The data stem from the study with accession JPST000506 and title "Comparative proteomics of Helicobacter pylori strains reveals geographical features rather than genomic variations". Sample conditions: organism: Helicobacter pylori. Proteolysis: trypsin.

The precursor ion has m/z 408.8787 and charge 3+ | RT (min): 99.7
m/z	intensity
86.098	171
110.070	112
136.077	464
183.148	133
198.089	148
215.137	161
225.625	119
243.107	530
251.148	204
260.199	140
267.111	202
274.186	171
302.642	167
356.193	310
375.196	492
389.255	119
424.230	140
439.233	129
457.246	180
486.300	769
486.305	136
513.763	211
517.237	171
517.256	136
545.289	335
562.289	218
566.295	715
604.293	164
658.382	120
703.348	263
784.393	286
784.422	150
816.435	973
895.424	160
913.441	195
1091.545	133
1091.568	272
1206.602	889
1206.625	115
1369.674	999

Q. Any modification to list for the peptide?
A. None to report.

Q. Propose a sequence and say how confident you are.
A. TPLESNGHEIK 0.99

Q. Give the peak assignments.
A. 110.07 (Imm-H), 260.20 (y2), 375.20 (y10³⁺), 513.76 (y9²⁺), 562.29 (y10²⁺), 566.30 (y5-NH3), 784.39 (y7), 895.42 (y8-H2O), 913.44 (y8)